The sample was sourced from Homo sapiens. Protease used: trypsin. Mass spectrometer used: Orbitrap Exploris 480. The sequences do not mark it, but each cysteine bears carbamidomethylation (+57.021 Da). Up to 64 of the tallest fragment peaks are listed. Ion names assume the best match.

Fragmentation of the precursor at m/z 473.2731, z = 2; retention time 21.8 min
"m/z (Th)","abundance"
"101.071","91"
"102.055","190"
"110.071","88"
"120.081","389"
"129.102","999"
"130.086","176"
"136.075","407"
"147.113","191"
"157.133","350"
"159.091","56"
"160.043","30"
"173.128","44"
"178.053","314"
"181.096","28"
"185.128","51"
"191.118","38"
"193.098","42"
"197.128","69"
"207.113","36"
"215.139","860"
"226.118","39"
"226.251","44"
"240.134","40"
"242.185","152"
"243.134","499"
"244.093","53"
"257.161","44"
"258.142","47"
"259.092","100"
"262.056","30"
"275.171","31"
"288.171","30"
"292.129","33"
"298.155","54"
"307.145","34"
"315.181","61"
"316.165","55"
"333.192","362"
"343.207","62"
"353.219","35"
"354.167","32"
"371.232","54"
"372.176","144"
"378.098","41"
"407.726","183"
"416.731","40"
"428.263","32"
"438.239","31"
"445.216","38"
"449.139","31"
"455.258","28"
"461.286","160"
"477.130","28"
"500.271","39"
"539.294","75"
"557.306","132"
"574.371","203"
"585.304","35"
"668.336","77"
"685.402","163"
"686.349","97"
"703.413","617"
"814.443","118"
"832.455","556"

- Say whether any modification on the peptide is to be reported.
  Modifications to report: none.

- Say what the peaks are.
  y1 +K	147.113
y2 +W	333.192
y3 +K	461.286
y4 +L	574.371
y5 +E	703.413
y6 +E	832.455
y6^2+	416.731
b2 +LE	243.134
b3 +E	372.176
y1-18	129.102
y1-17	130.086
y2-18	315.181
y2-17	316.165
y5-18	685.402
y5-18^2+	343.207
y6-18	814.443
y6-18^2+	407.726
b3-18	354.167
a2	215.139
LK internal	242.185
EE internal	259.092
LKW internal	428.263
EELK internal	500.271
ELKW internal	557.306
E immonium	102.055
W immonium	159.091

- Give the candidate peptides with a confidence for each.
  LEELKWK (0.99)

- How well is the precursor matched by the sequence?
  The theoretical m/z is 473.2738, which gives an error of -1.6 ppm.

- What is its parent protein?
  Butyrophilin subfamily 1 member A1 (BTN1A1, Q13410), residues 290 to 296.

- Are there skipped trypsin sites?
  The enzyme failed to cut after K5, giving a count of 1.